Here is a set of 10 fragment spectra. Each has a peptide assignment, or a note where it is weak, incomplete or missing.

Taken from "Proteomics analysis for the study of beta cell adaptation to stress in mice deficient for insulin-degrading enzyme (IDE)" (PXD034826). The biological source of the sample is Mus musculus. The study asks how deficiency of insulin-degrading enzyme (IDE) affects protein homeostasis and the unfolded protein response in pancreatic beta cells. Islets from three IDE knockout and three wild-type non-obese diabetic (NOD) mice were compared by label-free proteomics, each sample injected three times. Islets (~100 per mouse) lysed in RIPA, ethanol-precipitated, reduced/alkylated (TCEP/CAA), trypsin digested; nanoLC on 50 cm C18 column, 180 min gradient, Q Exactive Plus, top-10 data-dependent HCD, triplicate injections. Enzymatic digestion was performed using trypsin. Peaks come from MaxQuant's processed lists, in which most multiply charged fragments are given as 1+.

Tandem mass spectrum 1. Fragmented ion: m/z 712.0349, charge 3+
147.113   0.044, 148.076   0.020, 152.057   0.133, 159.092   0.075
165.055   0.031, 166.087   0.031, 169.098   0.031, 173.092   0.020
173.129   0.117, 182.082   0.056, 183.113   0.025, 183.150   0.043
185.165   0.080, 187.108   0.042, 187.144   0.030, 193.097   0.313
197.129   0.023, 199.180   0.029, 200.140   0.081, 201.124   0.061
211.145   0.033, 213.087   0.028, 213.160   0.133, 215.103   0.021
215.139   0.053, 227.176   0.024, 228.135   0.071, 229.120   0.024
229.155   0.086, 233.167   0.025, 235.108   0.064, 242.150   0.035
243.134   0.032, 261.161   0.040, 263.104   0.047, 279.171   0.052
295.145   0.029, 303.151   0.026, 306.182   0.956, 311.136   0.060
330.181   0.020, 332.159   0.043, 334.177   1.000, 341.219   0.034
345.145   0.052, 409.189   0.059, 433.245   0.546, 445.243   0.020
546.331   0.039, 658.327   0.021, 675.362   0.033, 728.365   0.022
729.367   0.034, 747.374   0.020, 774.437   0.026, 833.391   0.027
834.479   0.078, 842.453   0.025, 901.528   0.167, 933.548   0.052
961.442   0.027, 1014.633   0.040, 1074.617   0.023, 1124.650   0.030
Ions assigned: 147.113 (y1+ +K), 173.129 (y3++ +VV), 834.479 (y7+), 933.548 (y8+ +V), 228.135 (b2+ +NL), 341.219 (b3+ +L), 229.155 (y2-NH3+), 200.140 (a2+)
Peptide call: NLLESAETEDVVDVFQVVK - 0.50 / another sequence or form - 0.50

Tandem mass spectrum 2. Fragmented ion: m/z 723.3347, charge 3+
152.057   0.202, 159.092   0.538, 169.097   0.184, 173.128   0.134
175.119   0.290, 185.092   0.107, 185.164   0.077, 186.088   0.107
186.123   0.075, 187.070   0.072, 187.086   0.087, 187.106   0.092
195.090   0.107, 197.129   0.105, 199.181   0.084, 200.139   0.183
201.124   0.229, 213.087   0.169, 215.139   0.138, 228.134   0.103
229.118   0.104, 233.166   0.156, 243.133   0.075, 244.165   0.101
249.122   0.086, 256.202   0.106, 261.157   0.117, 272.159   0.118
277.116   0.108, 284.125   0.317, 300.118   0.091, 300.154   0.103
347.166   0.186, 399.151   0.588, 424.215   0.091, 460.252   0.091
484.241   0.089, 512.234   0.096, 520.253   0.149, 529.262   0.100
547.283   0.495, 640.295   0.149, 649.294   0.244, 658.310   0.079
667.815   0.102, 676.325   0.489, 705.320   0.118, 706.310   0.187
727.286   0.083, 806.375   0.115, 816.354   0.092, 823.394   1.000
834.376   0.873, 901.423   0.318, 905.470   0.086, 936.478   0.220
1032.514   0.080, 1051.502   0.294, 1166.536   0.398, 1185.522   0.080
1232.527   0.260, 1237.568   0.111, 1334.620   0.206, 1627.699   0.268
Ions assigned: 175.119 (y1+ +R), 347.166 (y3+ +GD), 460.252 (y4+ +I), 547.283 (y5+ +S), 676.325 (y6+ +E), 823.394 (y7+ +F), 936.478 (y8+ +I), 1051.502 (y9+ +D), 1166.536 (y10+ +D), 1237.568 (y11+ +A), 1334.620 (y12+ +P), 667.815 (y12++), 195.090 (b2+ +GH), 520.253 (b5+ +PDL), 649.294 (b6+ +Q[+0.9840]), 706.310 (b7+ +G), 834.376 (b8+ +Q), 1232.527 (b12+), 658.310 (y6-H2O+), 806.375 (y7-NH3+), 816.354 (b8-H2O+), 169.097 (int(PA)), 173.128 (int(SI-CO)), 185.092 (int(PD-CO)), 186.088 (int(GQ)), 187.070 (int(Q[+0.9840]G)), 201.124 (int(SI)), 213.087 (int(PD)), 215.139 (int(LQ[+0.9840]-CO)), 229.118 (int(DL)), 243.133 (int(LQ[+0.9840])), 249.122 (int(FE-CO)), 277.116 (int(FE)), 284.125 (int(PAD)), 300.154 (int(LQ[+0.9840]G)), 399.151 (int(PADD)), 512.234 (int(PDLQ[+0.9840]G)), 640.295 (int(PDLQ[+0.9840]GQ))
Peptide call: GHPDLQ[+0.9840]GQPADDIFESIGDR - 0.98
Error: +0.2 ppm; Cleavages seen: 15 of 19; Residues whose order the peaks leave open: G1-H2, P3-L5, G18-D19

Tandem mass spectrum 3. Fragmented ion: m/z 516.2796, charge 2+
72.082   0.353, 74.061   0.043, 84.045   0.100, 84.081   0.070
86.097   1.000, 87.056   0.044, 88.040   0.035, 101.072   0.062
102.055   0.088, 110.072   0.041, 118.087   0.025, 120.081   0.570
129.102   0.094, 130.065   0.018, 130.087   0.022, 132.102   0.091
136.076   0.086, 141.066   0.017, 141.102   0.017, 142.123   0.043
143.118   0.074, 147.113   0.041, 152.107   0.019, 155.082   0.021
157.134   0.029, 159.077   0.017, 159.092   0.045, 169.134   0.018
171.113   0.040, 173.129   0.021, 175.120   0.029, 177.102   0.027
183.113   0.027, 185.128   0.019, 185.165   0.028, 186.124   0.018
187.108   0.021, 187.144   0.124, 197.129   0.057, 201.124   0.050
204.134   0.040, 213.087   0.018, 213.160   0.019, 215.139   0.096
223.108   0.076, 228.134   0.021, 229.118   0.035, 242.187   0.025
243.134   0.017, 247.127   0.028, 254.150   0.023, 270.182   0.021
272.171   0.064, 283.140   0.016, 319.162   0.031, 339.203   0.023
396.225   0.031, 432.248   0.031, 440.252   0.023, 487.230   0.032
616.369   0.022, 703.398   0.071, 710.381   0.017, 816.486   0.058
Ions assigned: none
Peptide call: no peptide assigned

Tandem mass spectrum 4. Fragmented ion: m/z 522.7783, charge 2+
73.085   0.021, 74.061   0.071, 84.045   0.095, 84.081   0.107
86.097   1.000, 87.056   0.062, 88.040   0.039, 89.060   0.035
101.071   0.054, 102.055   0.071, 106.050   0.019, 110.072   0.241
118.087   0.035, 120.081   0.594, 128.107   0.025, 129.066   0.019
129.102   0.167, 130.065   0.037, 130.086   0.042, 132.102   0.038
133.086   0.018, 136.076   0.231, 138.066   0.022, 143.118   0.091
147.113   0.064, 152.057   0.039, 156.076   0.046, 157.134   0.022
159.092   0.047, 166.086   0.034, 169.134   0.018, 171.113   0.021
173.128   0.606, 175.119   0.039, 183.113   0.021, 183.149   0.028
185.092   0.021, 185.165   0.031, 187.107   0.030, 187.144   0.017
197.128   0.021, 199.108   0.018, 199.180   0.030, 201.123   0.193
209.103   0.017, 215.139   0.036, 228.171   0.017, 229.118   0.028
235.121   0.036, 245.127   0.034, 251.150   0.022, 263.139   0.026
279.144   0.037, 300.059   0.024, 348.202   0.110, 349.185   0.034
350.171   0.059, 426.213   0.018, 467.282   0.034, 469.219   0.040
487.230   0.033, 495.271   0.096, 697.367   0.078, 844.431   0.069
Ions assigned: 166.086 (y1+ +F), 350.171 (y3+ +PS), 487.230 (y4+ +H), 697.367 (y6+ +PI), 349.185 (y6++), 844.431 (y7+ +F), 201.123 (b2+ +SI), 469.219 (y4-H2O+), 183.113 (b2-H2O+), 173.128 (a2+), 185.092 (int(PS)), 235.121 (int(HP)), 245.127 (int(FP)), 251.150 (int(IH)), 348.202 (int(PIH)), 495.271 (int(FPIH)), 86.097 (immonium L/I), 110.072 (immonium H), 120.081 (immonium F)
Peptide call: SIFPIHPSF - 0.45 / another sequence or form - 0.55

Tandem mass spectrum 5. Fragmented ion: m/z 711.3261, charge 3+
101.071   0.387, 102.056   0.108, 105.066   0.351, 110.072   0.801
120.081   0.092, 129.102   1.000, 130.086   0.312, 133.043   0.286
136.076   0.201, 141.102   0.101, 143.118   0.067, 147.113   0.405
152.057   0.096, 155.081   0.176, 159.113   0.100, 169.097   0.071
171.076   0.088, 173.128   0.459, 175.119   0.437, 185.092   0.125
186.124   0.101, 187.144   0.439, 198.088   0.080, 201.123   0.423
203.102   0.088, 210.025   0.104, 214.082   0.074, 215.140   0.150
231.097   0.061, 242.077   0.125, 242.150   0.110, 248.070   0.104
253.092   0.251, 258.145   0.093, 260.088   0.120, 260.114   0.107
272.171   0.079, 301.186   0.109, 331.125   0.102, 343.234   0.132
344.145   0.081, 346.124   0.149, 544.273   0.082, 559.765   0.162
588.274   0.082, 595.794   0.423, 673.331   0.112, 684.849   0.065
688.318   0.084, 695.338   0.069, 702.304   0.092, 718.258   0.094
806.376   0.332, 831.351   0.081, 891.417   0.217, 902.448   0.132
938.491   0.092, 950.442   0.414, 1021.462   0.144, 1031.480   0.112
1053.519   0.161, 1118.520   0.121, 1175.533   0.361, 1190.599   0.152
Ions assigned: none
Peptide call: no confident match

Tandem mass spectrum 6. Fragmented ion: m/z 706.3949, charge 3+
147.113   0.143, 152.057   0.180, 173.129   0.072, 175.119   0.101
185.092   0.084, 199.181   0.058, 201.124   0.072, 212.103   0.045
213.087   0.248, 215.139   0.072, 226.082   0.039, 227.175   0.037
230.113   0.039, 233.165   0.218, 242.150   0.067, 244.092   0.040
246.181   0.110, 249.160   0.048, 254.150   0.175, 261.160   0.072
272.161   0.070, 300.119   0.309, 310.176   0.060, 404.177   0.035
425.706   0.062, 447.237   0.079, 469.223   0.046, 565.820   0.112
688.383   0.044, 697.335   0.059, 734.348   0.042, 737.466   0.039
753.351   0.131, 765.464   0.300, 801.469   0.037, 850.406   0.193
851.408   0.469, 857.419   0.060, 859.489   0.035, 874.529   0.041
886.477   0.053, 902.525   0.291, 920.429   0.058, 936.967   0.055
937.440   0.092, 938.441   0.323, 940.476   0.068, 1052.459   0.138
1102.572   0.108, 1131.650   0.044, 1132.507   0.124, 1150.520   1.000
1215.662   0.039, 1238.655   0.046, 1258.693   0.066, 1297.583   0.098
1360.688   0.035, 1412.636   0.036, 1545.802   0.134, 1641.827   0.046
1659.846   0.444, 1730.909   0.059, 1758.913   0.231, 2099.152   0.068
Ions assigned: 147.113 (y1+ +K), 246.181 (y2+ +V), 859.489 (y8+), 1102.572 (y10+ +DQ), 1215.662 (y11+ +I), 765.464 (b6+), 902.525 (b7+ +H), 565.820 (b9++ +ID), 1258.693 (b10+ +Q), 1545.802 (b13+ +TGE), 1659.846 (b14+ +N), 1758.913 (b15+ +V), 1641.827 (b14-H2O+), 272.161 (a2+), 737.466 (a6+), 874.529 (a7+), 1730.909 (a15+)
Peptide call: [+57.0215]-LERPVIHIDQTGENVIVK - 0.70 / another sequence or form - 0.30

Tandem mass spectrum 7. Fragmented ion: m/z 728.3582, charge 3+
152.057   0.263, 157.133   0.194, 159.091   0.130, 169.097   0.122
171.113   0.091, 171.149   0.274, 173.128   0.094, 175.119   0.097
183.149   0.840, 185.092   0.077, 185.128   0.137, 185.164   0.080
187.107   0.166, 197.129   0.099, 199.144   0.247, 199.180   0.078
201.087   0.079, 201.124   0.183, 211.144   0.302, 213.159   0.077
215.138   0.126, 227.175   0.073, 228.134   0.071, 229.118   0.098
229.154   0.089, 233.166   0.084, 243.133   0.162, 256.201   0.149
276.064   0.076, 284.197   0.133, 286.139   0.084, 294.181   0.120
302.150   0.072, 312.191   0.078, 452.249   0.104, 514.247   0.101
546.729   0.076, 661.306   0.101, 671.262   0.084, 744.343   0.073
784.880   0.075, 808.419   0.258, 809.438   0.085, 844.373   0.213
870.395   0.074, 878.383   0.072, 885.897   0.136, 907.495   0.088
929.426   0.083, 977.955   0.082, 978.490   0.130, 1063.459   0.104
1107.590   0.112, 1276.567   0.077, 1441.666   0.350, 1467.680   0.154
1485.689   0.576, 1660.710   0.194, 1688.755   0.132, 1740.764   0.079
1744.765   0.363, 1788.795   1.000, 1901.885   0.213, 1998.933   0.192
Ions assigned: 294.181 (y2+ +FK), 452.249 (y4+ +AS), 808.419 (y8+), 907.495 (y9+ +V), 1485.689 (y15+), 844.373 (y17++ +SD), 1788.795 (y18+ +T), 1901.885 (y19+ +I), 1998.933 (y20+ +P), 185.128 (b2+ +LA), 1063.459 (b10+), 1276.567 (b13+ +AAA), 1467.680 (y15-H2O+), 885.897 (y18-H2O++), 157.133 (a2+), 228.134 (int(AVG)), 312.191 (int(PIT)), 514.247 (int(PITSD))
Peptide call: LAPITSDPTEAAAVGAVEASFK with a potassium ion in place of a proton (+37.956 Da); the site is not settled - 0.40 / another sequence or form - 0.60

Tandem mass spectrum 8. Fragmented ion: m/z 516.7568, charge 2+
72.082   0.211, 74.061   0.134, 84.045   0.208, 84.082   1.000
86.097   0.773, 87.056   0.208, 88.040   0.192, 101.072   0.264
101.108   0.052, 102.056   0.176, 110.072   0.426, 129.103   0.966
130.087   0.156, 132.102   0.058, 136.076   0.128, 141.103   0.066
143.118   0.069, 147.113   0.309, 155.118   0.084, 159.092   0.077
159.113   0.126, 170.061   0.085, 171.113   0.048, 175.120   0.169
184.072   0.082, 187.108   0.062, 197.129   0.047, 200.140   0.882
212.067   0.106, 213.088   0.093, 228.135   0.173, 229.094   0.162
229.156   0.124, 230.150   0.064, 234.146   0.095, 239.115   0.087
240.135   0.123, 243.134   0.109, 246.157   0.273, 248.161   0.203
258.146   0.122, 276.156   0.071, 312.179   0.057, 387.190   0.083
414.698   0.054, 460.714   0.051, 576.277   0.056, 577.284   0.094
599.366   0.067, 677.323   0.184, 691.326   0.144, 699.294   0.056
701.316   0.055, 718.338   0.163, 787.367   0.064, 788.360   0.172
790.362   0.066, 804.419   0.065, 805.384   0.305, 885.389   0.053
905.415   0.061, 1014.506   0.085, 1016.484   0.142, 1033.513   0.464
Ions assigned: 147.113 (y1+ +K), 276.156 (y2+ +E), 577.284 (y5+ +ATE), 691.326 (y6+ +N), 804.419 (y7+ +L), 229.094 (b2+ +NN), 129.103 (y1-H2O+), 130.087 (y1-NH3+), 258.146 (y2-H2O+), 387.190 (y3-H2O+), 212.067 (b2-NH3+), 87.056 (a1+), 74.061 (immonium T), 84.045 (immonium E-H2O), 84.082 (immonium K-NH3), 86.097 (immonium L/I), 101.108 (immonium K), 102.056 (immonium E)
Peptide call: NNLNATEEK - 0.80 / another sequence or form - 0.20

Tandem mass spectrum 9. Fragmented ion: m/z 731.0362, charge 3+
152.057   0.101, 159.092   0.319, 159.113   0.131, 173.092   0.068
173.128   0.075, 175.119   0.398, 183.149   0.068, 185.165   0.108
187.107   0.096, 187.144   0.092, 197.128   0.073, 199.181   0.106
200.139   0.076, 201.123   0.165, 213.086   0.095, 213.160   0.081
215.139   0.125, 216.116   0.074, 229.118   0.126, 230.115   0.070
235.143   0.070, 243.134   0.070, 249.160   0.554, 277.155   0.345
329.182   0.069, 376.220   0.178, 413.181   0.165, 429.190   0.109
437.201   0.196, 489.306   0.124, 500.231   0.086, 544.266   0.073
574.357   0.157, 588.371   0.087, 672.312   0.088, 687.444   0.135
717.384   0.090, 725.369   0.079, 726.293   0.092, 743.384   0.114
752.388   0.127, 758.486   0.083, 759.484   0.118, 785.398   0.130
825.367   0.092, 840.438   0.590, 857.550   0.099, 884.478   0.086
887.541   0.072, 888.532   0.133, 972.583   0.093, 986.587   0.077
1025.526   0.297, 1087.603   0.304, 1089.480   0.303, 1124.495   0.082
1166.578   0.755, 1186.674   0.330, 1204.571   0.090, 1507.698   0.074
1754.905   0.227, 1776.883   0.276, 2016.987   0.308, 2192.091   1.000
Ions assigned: none
Peptide call: no reliable match

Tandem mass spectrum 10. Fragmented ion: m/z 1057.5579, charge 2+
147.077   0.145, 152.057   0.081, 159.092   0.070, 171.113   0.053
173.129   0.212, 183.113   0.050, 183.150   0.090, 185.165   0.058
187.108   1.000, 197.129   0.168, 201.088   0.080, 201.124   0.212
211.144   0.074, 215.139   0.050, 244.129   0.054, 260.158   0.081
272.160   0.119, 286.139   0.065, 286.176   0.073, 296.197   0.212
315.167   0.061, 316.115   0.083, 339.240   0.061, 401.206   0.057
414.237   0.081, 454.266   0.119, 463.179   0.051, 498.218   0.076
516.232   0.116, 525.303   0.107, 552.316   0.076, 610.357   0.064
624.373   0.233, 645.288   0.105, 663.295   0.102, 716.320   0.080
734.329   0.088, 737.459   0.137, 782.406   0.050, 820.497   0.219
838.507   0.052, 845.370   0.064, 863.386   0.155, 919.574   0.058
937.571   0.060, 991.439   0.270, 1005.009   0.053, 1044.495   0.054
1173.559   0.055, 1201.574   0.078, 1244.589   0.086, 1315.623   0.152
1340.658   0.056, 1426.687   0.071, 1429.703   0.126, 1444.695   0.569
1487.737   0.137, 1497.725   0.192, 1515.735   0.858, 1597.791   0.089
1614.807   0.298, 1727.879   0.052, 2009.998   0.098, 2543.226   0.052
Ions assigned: 187.108 (y2+ +PA), 286.176 (y3+ +V), 201.124 (b2+ +SL), 272.160 (b3+ +A), 401.206 (b4+ +E), 516.232 (b5+ +D), 663.295 (b6+ +F), 734.329 (b7+ +A), 863.386 (b8+ +E), 991.439 (b9+ +Q), 1201.574 (b11+ +PI), 1444.695 (b13+ +KD), 1515.735 (b14+ +A), 1614.807 (b15+ +V), 1727.879 (b16+ +I), 183.113 (b2-H2O+), 498.218 (b5-H2O+), 645.288 (b6-H2O+), 716.320 (b7-H2O+), 845.370 (b8-H2O+), 1426.687 (b13-H2O+), 1497.725 (b14-H2O+), 1597.791 (b15-NH3+), 173.129 (a2+), 1487.737 (a14+), 171.113 (int(AV)), 183.150 (int(PI-CO)), 197.129 (int(VP)), 201.088 (int(AE)), 211.144 (int(PI)), 215.139 (int(IT)), 244.129 (int(KD)), 286.139 (int(DAV)), 315.167 (int(KDA)), 316.115 (int(AED)), 339.240 (int(PIK)), 414.237 (int(KDAV)), 454.266 (int(PIKD)), 463.179 (int(AEDF)), 525.303 (int(PIKDA)), 624.373 (int(PIKDAV))
Peptide call: SLAEDFAEQPIKDAVITVPA - 0.99
Error: +3.3 ppm; Cleavages seen: 15 of 19; Cleavage: one end was not made by the enzyme; Residues whose order the peaks leave open: S1-L2, P10-I11, K12-D13, P19-A20